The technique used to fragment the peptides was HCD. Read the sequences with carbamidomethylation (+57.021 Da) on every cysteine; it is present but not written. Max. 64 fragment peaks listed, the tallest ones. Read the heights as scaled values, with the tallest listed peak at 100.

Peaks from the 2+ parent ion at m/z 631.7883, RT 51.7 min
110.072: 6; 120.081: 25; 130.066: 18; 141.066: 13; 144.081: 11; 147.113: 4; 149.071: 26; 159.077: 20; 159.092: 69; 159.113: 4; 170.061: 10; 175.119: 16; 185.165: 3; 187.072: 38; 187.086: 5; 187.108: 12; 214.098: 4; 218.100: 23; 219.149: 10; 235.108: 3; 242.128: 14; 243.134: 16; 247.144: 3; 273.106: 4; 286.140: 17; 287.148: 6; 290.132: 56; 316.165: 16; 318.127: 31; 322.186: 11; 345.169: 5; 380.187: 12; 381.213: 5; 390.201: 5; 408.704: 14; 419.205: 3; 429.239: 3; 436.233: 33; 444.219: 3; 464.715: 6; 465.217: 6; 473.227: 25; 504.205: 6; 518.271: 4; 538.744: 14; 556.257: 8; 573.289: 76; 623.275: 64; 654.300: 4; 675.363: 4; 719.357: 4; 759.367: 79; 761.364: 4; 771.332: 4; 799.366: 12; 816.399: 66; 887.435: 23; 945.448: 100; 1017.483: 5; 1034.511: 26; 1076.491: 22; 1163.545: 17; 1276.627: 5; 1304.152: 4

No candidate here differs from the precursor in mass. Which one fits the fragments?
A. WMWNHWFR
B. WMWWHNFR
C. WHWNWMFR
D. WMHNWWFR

Answer: B

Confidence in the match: 0.99
Assignments: 175.119 y1 | 322.186 y2 | 436.233 y3 | 573.289 y4 | 287.148 y4^2 | 759.367 y5 | 380.187 y5^2 | 945.448 y6 | 473.227 y6^2 | 1076.491 y7 | 538.744 y7^2 | 318.127 b2 | 504.205 b3 | 419.205 y3-NH3 | 556.257 y4-NH3 | 464.715 y6-NH3^2 | 290.132 a2 | 623.275 precursor-NH3^2 | 110.072 imm H | 120.081 imm F | 159.092 imm W | 465.217 y6-NH3^2 M+1